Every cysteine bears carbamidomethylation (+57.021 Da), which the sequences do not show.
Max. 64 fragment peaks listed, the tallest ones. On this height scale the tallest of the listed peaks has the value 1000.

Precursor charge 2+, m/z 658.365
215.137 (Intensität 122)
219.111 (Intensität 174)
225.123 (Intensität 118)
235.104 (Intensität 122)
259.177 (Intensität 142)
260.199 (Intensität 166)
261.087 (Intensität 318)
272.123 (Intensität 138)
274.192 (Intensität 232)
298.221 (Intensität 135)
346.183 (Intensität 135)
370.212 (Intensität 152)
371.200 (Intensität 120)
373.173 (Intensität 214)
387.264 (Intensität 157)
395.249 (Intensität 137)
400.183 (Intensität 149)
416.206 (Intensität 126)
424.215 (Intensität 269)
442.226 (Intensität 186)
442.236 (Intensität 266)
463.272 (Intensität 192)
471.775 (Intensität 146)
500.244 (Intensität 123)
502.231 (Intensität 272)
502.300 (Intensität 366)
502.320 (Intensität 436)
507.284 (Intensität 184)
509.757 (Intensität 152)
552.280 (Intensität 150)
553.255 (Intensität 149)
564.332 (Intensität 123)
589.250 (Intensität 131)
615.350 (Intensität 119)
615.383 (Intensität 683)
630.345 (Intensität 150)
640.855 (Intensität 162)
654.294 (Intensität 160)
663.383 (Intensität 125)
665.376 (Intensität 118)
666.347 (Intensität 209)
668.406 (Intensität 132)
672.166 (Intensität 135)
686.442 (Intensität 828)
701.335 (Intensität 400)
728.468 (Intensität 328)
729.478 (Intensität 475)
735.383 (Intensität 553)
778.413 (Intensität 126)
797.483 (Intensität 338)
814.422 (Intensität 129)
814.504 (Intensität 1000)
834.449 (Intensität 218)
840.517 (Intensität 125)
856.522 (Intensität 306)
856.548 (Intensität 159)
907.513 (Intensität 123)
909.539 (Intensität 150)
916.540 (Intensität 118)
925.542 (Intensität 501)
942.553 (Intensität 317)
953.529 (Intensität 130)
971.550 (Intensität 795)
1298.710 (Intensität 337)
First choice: MELQQAIEIIK [almost certain, 99%]
Mods: none | Calculated monoisotopic mass: 1314.7217 Da | Matched intensity: 34% | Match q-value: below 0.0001 | From protein: MICOS complex subunit mic60 (mic60, O59725) | Observed mass: 1314.715 Da | Order not shown by the fragments: M1-E2, E8-I9, I10-K11
Annotated peaks:
y(2)	260.199
b(2)	261.087
a(3)	346.183
internal QAIE	442.226
y(8)-NH3^2+	463.272
b(4)	502.231
y(4)	502.320
y(6)	686.442
b(6)	701.335
y(7)-NH3	797.483
b(7)	814.422
y(7)	814.504
y(8)-NH3	925.542
y(8)	942.553

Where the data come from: This one is from Schizosaccharomyces pombe 927. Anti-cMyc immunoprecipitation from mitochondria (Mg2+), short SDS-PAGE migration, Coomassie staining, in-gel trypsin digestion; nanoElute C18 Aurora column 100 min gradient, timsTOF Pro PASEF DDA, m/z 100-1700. Experimental condition: material: mitochondria; extract: anti-cMyc immunoprecipitate. The digest was prepared with trypsin. The mass spectrometer was timsTOF Pro.